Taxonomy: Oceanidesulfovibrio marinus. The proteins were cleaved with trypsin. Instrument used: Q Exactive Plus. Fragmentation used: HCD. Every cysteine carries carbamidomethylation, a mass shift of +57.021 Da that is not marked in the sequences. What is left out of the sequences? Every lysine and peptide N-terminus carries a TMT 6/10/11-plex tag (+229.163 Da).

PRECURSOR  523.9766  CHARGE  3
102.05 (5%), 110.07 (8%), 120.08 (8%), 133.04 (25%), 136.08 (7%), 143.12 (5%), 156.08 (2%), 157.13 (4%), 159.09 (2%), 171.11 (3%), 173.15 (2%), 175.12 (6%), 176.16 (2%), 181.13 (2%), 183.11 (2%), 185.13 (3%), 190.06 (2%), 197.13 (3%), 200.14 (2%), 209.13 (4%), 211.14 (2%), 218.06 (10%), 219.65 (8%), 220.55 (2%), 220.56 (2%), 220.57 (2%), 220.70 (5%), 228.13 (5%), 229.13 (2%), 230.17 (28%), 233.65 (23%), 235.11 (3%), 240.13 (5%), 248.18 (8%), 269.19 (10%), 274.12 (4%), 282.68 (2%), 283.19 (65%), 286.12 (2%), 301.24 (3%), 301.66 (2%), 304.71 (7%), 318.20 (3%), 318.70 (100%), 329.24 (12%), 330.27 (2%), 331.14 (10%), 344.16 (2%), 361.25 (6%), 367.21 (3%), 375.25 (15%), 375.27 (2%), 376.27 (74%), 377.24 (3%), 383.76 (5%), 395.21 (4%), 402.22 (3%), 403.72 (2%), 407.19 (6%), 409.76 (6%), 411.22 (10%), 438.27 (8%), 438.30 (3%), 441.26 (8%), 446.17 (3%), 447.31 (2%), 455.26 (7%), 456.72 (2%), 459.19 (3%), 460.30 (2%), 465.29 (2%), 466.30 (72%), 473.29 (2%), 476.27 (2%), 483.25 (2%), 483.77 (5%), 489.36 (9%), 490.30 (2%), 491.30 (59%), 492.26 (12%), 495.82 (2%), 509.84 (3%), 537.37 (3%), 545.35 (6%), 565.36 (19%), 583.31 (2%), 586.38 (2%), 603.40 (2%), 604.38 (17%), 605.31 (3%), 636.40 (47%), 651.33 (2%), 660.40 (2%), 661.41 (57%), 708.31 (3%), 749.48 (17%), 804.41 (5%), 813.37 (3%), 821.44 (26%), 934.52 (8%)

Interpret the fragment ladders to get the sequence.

The precursor at m/z 523.9766 with charge 3+ has a neutral mass of 1568.908 Da.

y series read C-terminus first; origin at water plus a proton (19.018):
y1 376.27: +357.25 = K(+229.16)
y2 491.30: +115.03 = D
y3 604.38: +113.08 = L/I
y4 661.41: +57.03 = G
y5 821.44: +160.03 = C(+57.02)
y6 934.52: +113.08 = L/I
MH+ - last y ion: 635.40 = residues not identified by this step

b ladder from the N-terminus, baseline proton = 1.007:
b1 329.24: +328.23 = V with the terminal +229.16
b2 466.30: +137.06 = H
b3 565.36: +99.06 = V
b4 636.40: +71.04 = A
b5 749.48: +113.08 = L/I

The peptide comes out as VHVALCGLDK, calculated mass 1568.911 Da. Caveat: nothing in these steps tells L from I.

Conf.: near certain, 99%
Ions assigned: 318.70 b4++, 376.27 y1+, 466.30 b2+, 283.19 b3++, 491.30 y2+, 661.41 y4+, 636.40 b4+, 230.17 tag ion, 821.44 y5+, 133.04 C(cam) immonium, 233.65 b2++, 565.36 b3+, 749.48 b5+, 604.38 y3+, 375.25 b5++, 329.24 b1+, 218.06 int(CG), 411.22 y5++, 331.14 int(LCG), 934.52 y6+, 110.07 H immonium, 455.26 b6++, 804.41 y5-NH3+, 483.77 b7++, 143.12 int(VA-CO), 274.12 int(LC), 157.13 int(AL-CO), 537.37 a3+, 171.11 int(VA), 446.17 int(CGLD), 301.24 a1+, 438.30 a2+, 185.13 int(AL), 402.22 y5-H2O++, 473.29 y2-H2O+, 190.06 int(CG-CO), 586.38 y3-H2O+